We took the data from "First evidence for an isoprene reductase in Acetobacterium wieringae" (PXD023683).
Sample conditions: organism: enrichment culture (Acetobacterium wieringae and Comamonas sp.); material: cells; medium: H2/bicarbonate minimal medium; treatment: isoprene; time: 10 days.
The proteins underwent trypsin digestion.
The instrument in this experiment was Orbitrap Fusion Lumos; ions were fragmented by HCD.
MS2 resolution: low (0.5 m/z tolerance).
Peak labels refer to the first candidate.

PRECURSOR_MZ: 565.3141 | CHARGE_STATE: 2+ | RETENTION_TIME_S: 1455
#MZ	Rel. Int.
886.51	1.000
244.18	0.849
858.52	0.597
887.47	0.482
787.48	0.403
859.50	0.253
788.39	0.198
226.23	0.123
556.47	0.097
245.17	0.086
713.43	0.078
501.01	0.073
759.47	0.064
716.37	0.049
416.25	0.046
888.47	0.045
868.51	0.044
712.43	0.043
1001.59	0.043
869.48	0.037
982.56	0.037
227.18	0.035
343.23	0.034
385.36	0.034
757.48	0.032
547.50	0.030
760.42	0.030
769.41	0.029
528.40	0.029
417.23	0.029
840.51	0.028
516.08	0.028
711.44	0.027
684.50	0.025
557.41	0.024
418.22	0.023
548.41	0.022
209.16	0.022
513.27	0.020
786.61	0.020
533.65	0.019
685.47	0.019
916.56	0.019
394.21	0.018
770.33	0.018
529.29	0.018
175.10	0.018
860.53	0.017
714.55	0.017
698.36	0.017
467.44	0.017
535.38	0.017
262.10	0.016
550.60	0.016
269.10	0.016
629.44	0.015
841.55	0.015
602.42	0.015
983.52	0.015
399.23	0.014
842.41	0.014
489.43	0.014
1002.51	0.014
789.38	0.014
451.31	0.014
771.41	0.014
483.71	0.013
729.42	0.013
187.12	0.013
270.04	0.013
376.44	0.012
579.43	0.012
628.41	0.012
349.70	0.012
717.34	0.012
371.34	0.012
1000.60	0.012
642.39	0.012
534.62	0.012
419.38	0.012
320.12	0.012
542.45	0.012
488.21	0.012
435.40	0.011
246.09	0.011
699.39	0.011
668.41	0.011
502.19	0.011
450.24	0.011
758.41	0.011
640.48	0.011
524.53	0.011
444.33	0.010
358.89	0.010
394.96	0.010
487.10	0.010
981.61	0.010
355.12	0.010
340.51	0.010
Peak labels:
m/z 244.18: y2+
m/z 343.23: y3+
m/z 528.40: b4+
m/z 716.37: b6+
m/z 787.48: b7+
m/z 886.51: b8+
m/z 226.23: y2-H2O+
m/z 713.43: y7-H2O+
m/z 982.56: y9-H2O+
m/z 769.41: b7-H2O+
m/z 868.51: b8-H2O+
m/z 759.47: a7+
m/z 858.52: a8+
m/z 556.47: precursor-H2O++
m/z 714.55: y7-H2O+ iso1
m/z 717.34: b6+ iso1
m/z 788.39: b7+ iso1
m/z 887.47: b8+ iso1
Interpretation: ERLETSAVPK 99%
Calculated mass: 1128.6139 Da | Explained intensity: 69% | Bond coverage: 4 of 9 | Neutral mass: 1128.614 Da | Stretches of unproven order: E1-E4, T5-S6, P9-K10